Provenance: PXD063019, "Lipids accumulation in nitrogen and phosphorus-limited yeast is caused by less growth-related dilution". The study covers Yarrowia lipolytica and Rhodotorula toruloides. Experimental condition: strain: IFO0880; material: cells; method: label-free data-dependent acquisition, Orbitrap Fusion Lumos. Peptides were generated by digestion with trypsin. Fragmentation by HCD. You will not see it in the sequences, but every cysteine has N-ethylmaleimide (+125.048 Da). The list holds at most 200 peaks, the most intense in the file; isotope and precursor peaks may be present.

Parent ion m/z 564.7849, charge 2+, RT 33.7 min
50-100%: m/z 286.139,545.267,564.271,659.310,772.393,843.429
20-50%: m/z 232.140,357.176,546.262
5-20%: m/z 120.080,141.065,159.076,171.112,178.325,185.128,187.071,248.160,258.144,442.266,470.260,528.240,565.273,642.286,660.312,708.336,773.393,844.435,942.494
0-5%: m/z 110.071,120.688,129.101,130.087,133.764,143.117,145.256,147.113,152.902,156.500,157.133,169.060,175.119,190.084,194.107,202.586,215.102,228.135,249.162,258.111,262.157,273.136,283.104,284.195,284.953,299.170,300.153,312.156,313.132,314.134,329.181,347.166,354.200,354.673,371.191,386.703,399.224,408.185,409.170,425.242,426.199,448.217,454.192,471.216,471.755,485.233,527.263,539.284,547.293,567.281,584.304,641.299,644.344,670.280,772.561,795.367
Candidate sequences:
  ADVALNPTDGR | 99%
Mods: none
Backbone bonds with an ion: 9 of 10
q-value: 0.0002
Precursor neutral mass: 1127.555 Da
Assignments: VA-CO internal = 143.117, AL-CO internal = 157.133, a2 = 159.076, b2-H2O = 169.060, VA internal = 171.112, y1 = 175.119, AL internal = 185.128, b2 = 187.071, DV internal = 215.102, LN internal = 228.135, y2 = 232.140, a3 = 258.144, y5²⁺ = 273.136, VAL internal = 284.195, b3 = 286.139, ALN internal = 299.170, PTD internal = 314.134, a4 = 329.181, y3 = 347.166, b4 = 357.176, y7²⁺ = 386.703, DVAL internal = 399.224, a5 = 442.266, y4 = 448.217, b5 = 470.260, y9²⁺ = 471.755, y5-NH3 = 528.240, y5 = 545.267, b6-NH3 = 567.281, b6 = 584.304, y6-H2O = 641.299, y6-NH3 = 642.286, y6 = 659.310, y6 13C = 660.312, y7 = 772.393, y7 13C = 773.393, y8 = 843.429, y8 13C = 844.435, y9 = 942.494